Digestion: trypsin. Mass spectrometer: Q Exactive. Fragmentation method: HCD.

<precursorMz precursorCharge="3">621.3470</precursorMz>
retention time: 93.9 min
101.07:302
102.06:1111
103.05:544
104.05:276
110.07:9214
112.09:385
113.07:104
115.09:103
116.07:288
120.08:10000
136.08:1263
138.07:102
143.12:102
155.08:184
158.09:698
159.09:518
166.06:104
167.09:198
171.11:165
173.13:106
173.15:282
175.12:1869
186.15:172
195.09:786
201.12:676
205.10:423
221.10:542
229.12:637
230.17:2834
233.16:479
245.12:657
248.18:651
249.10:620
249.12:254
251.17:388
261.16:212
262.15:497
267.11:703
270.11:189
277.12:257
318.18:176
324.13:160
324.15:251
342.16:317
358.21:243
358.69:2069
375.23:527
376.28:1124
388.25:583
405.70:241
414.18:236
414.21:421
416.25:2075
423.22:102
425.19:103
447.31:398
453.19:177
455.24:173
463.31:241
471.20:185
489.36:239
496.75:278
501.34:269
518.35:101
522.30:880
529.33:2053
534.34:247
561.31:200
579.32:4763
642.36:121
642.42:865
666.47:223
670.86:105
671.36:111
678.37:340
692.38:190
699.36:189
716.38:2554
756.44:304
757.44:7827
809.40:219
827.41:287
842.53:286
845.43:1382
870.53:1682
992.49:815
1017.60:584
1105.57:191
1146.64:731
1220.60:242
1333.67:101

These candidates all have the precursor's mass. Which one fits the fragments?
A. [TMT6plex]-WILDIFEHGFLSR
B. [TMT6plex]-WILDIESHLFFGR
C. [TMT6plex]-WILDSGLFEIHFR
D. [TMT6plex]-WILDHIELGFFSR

The peptide is [TMT6plex]-WILDIFEHGFLSR (A).

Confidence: 90%
Fragment ions:
mz,ion
102.06,imm. E
110.07,imm. H
112.09,imm. R-17
120.08,imm. F
158.09,y1-17
159.09,imm. W
167.09,int. HG-28
173.13,int. LS-28
175.12,y1
195.09,int. HG
201.12,int. LS
205.10,int. GF
229.12,int. LD
230.17,cleaved tag
233.16,int. IF-28
245.12,y2-17
249.10,int. EH-18
249.12,int. FE-28
261.16,int. IF
262.15,y2
267.11,int. EH
277.12,int. FE
318.18,int. GFL
324.13,int. EHG
342.16,int. HGF
358.21,y3-17
358.69,y6^2
375.23,y3
388.25,a1
414.18,int. FEH
414.21,y7-18^2
416.25,b1
423.22,y7^2
455.24,int. HGFL
471.20,int. FEHG
496.75,y8^2
501.34,a2
522.30,y4
529.33,b2
561.31,y5-18
579.32,y5
642.42,b3
670.86,b9^2
671.36,b9^2+i
699.36,y6-17
716.38,y6
757.44,b4
827.41,y7-18
842.53,a5
845.43,y7
870.53,b5
992.49,y8
1017.60,b6
1105.57,y9
1146.64,b7
1220.60,y10